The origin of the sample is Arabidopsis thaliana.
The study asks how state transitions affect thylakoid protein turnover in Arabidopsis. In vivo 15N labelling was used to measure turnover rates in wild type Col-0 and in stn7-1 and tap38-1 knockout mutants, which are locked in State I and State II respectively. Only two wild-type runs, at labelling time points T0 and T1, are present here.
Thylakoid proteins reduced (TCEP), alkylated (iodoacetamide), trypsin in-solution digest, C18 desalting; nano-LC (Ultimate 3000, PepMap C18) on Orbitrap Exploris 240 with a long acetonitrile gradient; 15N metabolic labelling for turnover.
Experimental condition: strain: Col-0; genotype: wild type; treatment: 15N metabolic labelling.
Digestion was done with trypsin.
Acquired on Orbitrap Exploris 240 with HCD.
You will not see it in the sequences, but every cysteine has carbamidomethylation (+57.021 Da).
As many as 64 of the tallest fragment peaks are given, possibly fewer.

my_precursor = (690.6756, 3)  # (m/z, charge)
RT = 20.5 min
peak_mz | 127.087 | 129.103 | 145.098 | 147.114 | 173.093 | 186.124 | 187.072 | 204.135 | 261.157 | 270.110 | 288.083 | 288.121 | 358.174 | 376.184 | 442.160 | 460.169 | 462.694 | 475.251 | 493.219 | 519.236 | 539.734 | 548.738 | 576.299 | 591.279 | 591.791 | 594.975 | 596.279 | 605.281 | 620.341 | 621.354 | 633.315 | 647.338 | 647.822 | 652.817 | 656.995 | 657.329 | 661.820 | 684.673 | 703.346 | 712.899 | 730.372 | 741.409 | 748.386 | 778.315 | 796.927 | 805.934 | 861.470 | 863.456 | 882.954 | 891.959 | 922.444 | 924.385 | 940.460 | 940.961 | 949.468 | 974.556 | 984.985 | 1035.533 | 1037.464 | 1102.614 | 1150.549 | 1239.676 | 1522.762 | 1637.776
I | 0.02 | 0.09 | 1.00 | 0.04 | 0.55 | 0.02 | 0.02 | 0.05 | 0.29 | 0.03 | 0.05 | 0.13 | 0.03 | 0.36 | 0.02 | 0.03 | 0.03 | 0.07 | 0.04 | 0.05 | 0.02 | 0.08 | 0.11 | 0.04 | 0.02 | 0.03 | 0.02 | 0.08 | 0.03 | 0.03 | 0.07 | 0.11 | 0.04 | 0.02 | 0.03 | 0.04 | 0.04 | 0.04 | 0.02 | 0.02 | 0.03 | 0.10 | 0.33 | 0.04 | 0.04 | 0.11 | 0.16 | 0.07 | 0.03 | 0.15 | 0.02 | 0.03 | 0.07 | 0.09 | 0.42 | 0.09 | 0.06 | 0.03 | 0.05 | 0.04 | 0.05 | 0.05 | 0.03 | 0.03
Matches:
* TADGDEGGKHQLITATVN[Deamidated]GGK: confident
Error: +1.2 ppm | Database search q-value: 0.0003
Peak annotations:
a2: 145.098
b2: 173.093
y19^2+: 949.468
y4: 376.184
y8: 748.386
y3: 261.157
y9: 861.470
y18^2+: 891.959
b3: 288.121
y7: 647.338
y6: 576.299
y16^2+: 805.934
y15^2+: 741.409
y1-H2O: 129.103
y19-NH3^2+: 940.961
y10: 974.556
b11^2+: 548.738
b12^2+: 605.281
y5: 475.251
y19-H2O^2+: 940.460
y19^3+: 633.315
y20^2+: 984.985
y2: 204.135
y12: 1239.676
int. DGD: 288.083
b13^2+: 661.820
y16-H2O^2+: 796.927
y20^3+ isotope: 657.329
y11: 1102.614
y1: 147.114
parent-H2O^3+: 684.673
y12^2+: 620.341
b5: 460.169
b3-H2O: 270.110
y18-H2O^2+: 882.954
y8-H2O: 730.372
y4-H2O: 358.174
y20^3+: 656.995
y18^3+: 594.975
y2-H2O: 186.124
b11-H2O^2+: 539.734
b5-H2O: 442.160
y14^2+: 712.899
int. AD: 187.072
b13-H2O^2+: 652.817
b12-H2O^2+: 596.279
b14-H2O^2+: 703.346